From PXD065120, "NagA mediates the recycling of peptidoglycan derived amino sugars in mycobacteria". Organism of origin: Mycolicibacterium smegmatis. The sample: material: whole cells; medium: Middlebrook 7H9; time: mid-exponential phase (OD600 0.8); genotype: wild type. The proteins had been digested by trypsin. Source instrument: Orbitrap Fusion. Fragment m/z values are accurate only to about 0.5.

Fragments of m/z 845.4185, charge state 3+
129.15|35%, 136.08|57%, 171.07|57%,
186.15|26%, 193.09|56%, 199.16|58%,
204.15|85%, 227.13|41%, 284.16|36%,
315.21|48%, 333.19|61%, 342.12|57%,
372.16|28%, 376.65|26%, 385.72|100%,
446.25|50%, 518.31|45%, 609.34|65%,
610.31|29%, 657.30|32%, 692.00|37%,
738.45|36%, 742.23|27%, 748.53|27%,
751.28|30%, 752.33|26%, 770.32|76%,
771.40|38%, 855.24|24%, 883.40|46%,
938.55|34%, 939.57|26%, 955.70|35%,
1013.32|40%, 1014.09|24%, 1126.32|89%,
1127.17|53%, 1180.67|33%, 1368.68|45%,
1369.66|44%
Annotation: y2 204.15, y3 333.19, y4 446.25, y5 609.34, y6 738.45, y8 938.55, y12 1180.67, y14 1368.68, y19^2+ 955.70, y20^2+ 1013.32, y22^2+ 1126.32, y22^3+ 751.28, b2 171.07, b3 284.16, y1-18 129.15, y2-18 186.15, Imm-Y 136.08, y5 iso1 610.31, y8 iso1 939.57, y14 iso1 1369.66
Best hit: LGLPEDGFSHISTGGGASLEYLEGK
Match confidence: 98%
PTMs: none; Formula: C112H172N28O39; Monoisotopic mass: 2533.2336 Da; Precursor error: +0.0 ppm; Share of listed intensity explained: 51%; Taxon: Mycolicibacterium smegmatis; Neutral mass: 2533.234 Da; Stretches of unproven order: L1-G2, P4-E5, G7-I11, S12-T13, G14-A17, S18-L19, G24-K25